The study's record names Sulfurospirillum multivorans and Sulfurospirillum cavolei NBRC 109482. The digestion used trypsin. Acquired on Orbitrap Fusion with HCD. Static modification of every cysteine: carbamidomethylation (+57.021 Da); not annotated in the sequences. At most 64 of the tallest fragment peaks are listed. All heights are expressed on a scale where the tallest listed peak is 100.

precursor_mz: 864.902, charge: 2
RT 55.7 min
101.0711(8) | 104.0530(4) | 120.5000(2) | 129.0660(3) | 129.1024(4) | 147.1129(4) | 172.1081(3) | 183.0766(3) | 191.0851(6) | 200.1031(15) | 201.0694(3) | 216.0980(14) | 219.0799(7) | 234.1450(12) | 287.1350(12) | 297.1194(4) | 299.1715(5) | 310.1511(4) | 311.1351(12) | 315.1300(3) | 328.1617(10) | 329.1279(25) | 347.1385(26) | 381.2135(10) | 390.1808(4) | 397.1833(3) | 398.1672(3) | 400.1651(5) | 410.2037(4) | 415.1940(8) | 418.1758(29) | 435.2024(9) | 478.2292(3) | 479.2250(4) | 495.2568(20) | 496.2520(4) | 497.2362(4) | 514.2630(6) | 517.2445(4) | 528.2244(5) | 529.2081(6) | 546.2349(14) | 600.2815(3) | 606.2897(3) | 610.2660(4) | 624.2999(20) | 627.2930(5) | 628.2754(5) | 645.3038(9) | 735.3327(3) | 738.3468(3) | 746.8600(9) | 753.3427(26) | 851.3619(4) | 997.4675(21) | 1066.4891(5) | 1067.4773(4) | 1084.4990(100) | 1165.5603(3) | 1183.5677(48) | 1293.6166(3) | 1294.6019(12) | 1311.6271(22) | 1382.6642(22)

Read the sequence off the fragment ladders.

Given a precursor m/z of 864.902 and a charge of 2+, the neutral mass equals 1727.789 Da.

Take water plus a proton (19.018) as the start and read the y series from the C-terminus:
y1 147.1129: +128.0951 = K
y2 234.1450: +87.0321 = S
y3 381.2135: +147.0685 = F
y4 495.2568: +114.0433 = N
y5 624.2999: +129.0431 = E
y6 753.3427: +129.0428 = E
y8 997.4675: +244.1248 = a mass that would fit F + P, or L/I + M
y9 1084.4990: +87.0315 = S
y10 1183.5677: +99.0687 = V
y11 1311.6271: +128.0594 = Q
y12 1382.6642: +71.0371 = A
MH+ - last y ion: 346.13 = a stretch of undetermined residues

The b series goes from the N-terminus, and its starting value is a proton (1.007):
b2 219.0799: +218.0726 = a mass that would fit A + M(+15.99), or M + S
b3 347.1385: +128.0586 = Q
b4 418.1758: +71.0373 = A
b5 546.2349: +128.0591 = Q
b6 645.3038: +99.0689 = V

That gives {218.0726}QAQVS{244.1248}EENFSK; these steps do not settle the rest.

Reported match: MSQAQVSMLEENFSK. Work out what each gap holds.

The gap of 218.0726 is MS, calculated 218.073.
The gap of 244.1248 is ML, calculated 244.125.
Whole peptide: calculated 1727.786 Da, measured 1727.789.

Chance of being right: 0.99
Peak identities: 147.1129 is y1 | 234.1450 is y2 | 381.2135 is y3 | 495.2568 is y4 | 624.2999 is y5 | 753.3427 is y6 | 997.4675 is y8 | 1084.4990 is y9 | 1183.5677 is y10 | 1311.6271 is y11 | 1382.6642 is y12 | 219.0799 is b2 | 347.1385 is b3 | 418.1758 is b4 | 546.2349 is b5 | 645.3038 is b6 | 129.1024 is y1-H2O | 478.2292 is y4-NH3 | 606.2897 is y5-H2O | 735.3327 is y6-H2O | 1066.4891 is y9-H2O | 1067.4773 is y9-NH3 | 1165.5603 is y10-H2O | 1293.6166 is y11-H2O | 1294.6019 is y11-NH3 | 746.8600 is y13-H2O²⁺ | 201.0694 is b2-H2O | 329.1279 is b3-H2O | 400.1651 is b4-H2O | 528.2244 is b5-H2O | 529.2081 is b5-NH3 | 627.2930 is b6-H2O | 628.2754 is b6-NH3 | 191.0851 is a2 | 390.1808 is a4 | 172.1081 is QA-CO internal | 200.1031 is QA internal | 216.0980 is SQ internal | 287.1350 is SQA internal | 299.1715 is AQV internal | 328.1617 is QAQ internal | 415.1940 is SQAQ internal | 101.0711 is imm. Q | 104.0530 is imm. M